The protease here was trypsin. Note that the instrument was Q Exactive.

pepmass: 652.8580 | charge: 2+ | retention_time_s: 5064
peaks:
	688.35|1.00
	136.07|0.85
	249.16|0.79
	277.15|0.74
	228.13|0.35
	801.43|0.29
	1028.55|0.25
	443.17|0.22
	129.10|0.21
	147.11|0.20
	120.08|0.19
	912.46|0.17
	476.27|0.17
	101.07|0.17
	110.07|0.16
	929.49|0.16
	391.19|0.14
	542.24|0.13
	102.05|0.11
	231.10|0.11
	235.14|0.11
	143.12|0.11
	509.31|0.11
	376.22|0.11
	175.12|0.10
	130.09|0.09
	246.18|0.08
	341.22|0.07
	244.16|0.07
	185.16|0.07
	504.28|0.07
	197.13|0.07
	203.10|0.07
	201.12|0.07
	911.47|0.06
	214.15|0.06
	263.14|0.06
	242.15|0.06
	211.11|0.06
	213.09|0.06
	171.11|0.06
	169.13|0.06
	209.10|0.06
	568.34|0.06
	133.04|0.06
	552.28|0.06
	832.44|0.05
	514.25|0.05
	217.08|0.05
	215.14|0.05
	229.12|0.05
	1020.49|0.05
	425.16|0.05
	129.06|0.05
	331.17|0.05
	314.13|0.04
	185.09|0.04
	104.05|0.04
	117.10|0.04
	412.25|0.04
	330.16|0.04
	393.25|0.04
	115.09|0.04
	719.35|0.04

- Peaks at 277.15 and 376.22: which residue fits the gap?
  The gap equals 99.07 and corresponds to valine (V), which has a residue mass of 99.07.

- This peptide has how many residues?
  Residue count: 11.

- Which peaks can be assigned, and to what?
  101.07 (imm Q); 102.05 (imm E); 129.10 (y1-H2O); 130.09 (y1-NH3); 136.07 (imm Y); 147.11 (y1); 185.09 (int PD-CO); 201.12 (int EV-CO); 203.10 (int TE-CO); 211.11 (int EV-H2O); 213.09 (int PD); 214.15 (int QI-CO); 217.08 (int DT); 228.13 (int VQ); 229.12 (int EV); 231.10 (int TE); 235.14 (int YV-CO); 242.15 (int QI); 246.18 (y2); 249.16 (a2); 263.14 (int YV); 277.15 (b2); 314.13 (int PDT); 330.16 (int TEV); 341.22 (int VQI); 376.22 (b3); 391.19 (int YVQ); 443.17 (int PDTE); 476.27 (y4); 504.28 (b4); 542.24 (int PDTEV); 688.35 (y6); 801.43 (y7); 911.47 (y8-H2O); 912.46 (y8-NH3); 929.49 (y8); 1028.55 (y9)

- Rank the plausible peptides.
  IYVQIPDTEVK
Confidence: secure, 99%

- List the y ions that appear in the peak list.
  y1, y2, y4, y6, y7, y8 and y9.

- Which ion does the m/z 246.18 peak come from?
  The peak at m/z 246.18 comes from y2, that is, the last 2 residues (VK), charge 1+.

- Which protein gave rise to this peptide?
  N-myc-interactor-like (nmi, A0A671VCG4), residues 128 to 138.

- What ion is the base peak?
  What appears at m/z 688.35 is y6, namely the last 6 residues (PDTEVK), charge 1+.